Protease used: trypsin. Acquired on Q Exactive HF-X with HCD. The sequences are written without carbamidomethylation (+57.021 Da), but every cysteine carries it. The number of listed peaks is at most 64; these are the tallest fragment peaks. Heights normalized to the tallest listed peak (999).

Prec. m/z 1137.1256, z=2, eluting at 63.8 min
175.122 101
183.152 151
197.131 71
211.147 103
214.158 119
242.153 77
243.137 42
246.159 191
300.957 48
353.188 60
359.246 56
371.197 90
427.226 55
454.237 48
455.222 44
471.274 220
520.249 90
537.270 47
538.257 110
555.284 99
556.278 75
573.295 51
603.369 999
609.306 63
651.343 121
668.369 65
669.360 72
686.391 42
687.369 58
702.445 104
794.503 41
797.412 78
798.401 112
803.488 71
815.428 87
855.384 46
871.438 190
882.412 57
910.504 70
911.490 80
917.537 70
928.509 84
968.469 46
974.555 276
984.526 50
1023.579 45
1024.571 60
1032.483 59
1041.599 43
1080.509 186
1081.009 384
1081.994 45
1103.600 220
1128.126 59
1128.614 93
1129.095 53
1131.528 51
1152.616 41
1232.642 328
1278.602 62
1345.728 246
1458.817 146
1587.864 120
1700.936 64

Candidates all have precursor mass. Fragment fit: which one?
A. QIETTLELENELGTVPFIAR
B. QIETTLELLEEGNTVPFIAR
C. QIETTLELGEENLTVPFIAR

Select B (QIETTLELLEEGNTVPFIAR). Matches (b and y ions) = 14 for A, 19 for B and 14 for C.

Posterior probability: 99%
Annotation: y1 +R = 175.122, y2 +A = 246.159, y3 +I = 359.246, y5 +PF = 603.369, y6 +V = 702.445, y7 +T = 803.488, y8 +N = 917.537, y9 +G = 974.555, y10 +E = 1103.600, y11 +E = 1232.642, y12 +L = 1345.728, y13 +L = 1458.817, y14 +E = 1587.864, y15 +L = 1700.936, b2 +QI = 242.153, b3 +E = 371.197, b5 +TT = 573.295, b7 +LE = 815.428, b8 +L = 928.509, b9 +L = 1041.599, b3-H2O = 353.188, b4-H2O = 454.237, b4-NH3 = 455.222, b5-H2O = 555.284, b6-H2O = 668.369, b6-NH3 = 669.360, b7-H2O = 797.412, b7-NH3 = 798.401, b8-H2O = 910.504, b8-NH3 = 911.490, b9-H2O = 1023.579, b9-NH3 = 1024.571, a2 = 214.158, p-NH3(2+) = 1128.614, internal-VP = 197.131, internal-IE = 243.137
Probably mixed in: LPPEGQEMIFYLMDNGGYAK (2+), giving b2 = 211.147, y6 = 609.306, y8 = 855.384, b8 = 882.412, y9 = 968.469, y10 = 1131.528, y11 = 1278.602